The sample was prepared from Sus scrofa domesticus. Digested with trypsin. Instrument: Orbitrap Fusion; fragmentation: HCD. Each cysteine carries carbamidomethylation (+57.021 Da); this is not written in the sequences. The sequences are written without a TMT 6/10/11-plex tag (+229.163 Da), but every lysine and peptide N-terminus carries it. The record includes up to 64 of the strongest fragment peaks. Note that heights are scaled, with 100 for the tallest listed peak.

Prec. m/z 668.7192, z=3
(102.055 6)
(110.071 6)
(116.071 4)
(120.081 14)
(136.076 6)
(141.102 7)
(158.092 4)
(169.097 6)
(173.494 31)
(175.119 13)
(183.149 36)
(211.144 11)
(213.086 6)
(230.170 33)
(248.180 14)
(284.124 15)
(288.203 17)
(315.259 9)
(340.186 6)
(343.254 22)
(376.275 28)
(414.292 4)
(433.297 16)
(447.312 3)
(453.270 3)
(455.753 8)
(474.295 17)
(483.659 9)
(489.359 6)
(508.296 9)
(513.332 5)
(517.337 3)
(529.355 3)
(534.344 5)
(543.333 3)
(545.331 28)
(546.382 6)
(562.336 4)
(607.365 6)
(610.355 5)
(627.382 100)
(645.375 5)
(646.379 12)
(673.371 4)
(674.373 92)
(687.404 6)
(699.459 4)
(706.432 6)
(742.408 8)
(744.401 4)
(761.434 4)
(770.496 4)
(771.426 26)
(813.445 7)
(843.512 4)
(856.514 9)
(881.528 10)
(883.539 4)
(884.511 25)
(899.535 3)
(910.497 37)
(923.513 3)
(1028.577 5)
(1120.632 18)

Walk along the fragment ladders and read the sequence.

The uncharged mass of the precursor at m/z 668.7192 (3+) is 2003.136 Da.

y series, reading in from the C-terminus, initial value water plus a proton (19.018):
y1 175.119: +156.101 = R
y2 288.203: +113.084 = L/I
y? 627.382: +339.179 = a gap, left open
y? 742.408: +115.026 = D
y? 813.445: +71.037 = A
y? 910.497: +97.052 = P
y? 1120.632: +210.135 = perhaps L/I + P (order unknown)
Last y ion to whole peptide (MH+): 883.51 = a gap, left open

Here is the b series, read from the N-terminus and starting from a proton (1.007):
b1 343.254: +342.247 = L/I with the terminal +229.16
b2 474.295: +131.041 = M
b3 545.331: +71.036 = A
b4 674.373: +129.042 = E
b5 771.426: +97.053 = P
b6 884.511: +113.085 = L/I

The steps fix LMAEPL(210.135 Da)PAD(339.179 Da)LR, where a mass stands for residues that they leave open. Mass does not tell L from I, so L stands for either.

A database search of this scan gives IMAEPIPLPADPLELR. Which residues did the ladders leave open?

PL accounts for the 210.135 gap (calc. 210.137).
PLE accounts for the 339.179 gap (calc. 339.179).
Peptide mass: 2003.133 Da (calculated).

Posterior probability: 99%
Assignments:
102.06	immonium E
141.10	internal-PA-CO
158.09	y1-NH3
169.10	internal-PA
175.12	y1
183.15	internal-PI-CO
211.14	internal-PI
213.09	internal-DP
230.17	whole tag
284.12	internal-PAD
288.20	y2
315.26	a1
340.19	internal-EPI
343.25	b1
453.27	internal-PLEL
455.75	y8^2+
474.30	b2
517.34	a3
545.33	b3
610.36	y5-NH3
627.38	y5
646.38	a4
674.37	b4
742.41	y6
771.43	b5
813.45	y7
856.51	a6
884.51	b6
910.50	y8
1120.63	y10